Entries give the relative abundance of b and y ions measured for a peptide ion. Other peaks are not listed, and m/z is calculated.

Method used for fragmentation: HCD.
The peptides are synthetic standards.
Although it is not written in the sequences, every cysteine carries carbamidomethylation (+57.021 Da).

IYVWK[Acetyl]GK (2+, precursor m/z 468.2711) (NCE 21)
204.134:2 [y2] 277.155:54 [b2] 330.197:5 [y5^2] 374.240:5 [y3] 376.223:7 [b3] 411.729:4 [y6^2] 560.319:33 [y4] 659.388:100 [y5] 822.451:27 [y6]

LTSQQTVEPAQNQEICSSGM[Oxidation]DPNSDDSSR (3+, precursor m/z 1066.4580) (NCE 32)
175.119:7 [y1] 215.139:6 [b2] 262.151:7 [y2] 349.183:21 [y3] 430.230:4 [b4] 439.186:3 [y8^2] 464.210:21 [y4] 558.288:10 [b5] 570.217:1 [y10^2] 579.237:10 [y5]
659.336:6 [b6] 666.269:13 [y6] 685.760:2 [y13^2] 758.404:8 [b7] 765.775:5 [y14^2] 780.312:9 [y7] 877.365:100 [y8] 887.447:11 [b8] 992.392:23 [y9] 1055.537:3 [b10]
1139.427:7 [y10] 1155.964:16 [y21^2] 1183.595:3 [b11] 1196.448:16 [y11] 1220.485:4 [y22^2] 1283.480:13 [y12] 1370.512:15 [y13] 1530.543:20 [y14] 1643.627:6 [y15] 1667.823:2 [b15]
1772.670:3 [y16]

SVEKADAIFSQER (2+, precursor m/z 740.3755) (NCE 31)
175.119:24 [y1] 187.108:26 [b2] 304.162:3 [y2] 316.150:9 [b3] 432.220:3 [y3] 515.282:19 [b5] 519.252:14 [y4] 582.804:37 [y10^2] 630.309:12 [b6] 647.325:31 [y11^2]
666.321:42 [y5] 696.859:3 [y12^2] 701.346:8 [b7] 779.405:26 [y6] 814.430:5 [b8] 850.442:36 [y7] 965.469:69 [y8] 1036.506:100 [y9] 1164.601:21 [y10] 1293.643:15 [y11]
1305.632:3 [b12]

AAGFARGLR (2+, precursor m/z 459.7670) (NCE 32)
143.081:73 [b2] 175.119:100 [y1] 200.103:31 [b3] 251.166:4 [y4^2] 286.685:7 [y5^2] 288.203:4 [y2] 345.224:36 [y3] 347.171:11 [b4] 360.219:8 [y6^2] 388.730:28 [y7^2]
418.208:3 [b5] 424.248:35 [y8^2] 501.326:3 [y4] 572.363:7 [y5] 574.310:11 [b6] 631.331:11 [b7] 719.431:3 [y6] 744.415:33 [b8] 776.453:9 [y7] 847.490:1 [y8]

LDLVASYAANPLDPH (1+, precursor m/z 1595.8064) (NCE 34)
156.077:29 [y1] 229.118:7 [b2] 253.130:100 [y2] 342.202:22 [b3] 368.156:13 [y3] 441.271:5 [b4] 512.308:9 [b5] 578.293:48 [y5] 599.340:7 [b6] 692.336:11 [y6]
762.403:6 [b7] 763.373:4 [y7] 833.440:8 [b8] 834.410:4 [y8] 1018.520:3 [b10]

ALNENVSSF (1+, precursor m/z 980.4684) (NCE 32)
166.086:7 [y1] 185.128:35 [b2] 253.118:12 [y2] 299.171:68 [b3] 428.214:53 [b4] 542.257:70 [b5] 553.262:15 [y5] 641.325:100 [b6] 728.357:10 [b7]

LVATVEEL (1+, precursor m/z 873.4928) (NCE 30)
132.102:26 [y1] 213.160:100 [b2] 261.145:11 [y2] 284.197:46 [b3] 385.245:82 [b4] 390.187:18 [y3] 484.313:12 [b5] 489.255:7 [y4] 613.356:9 [b6] 742.398:9 [b7]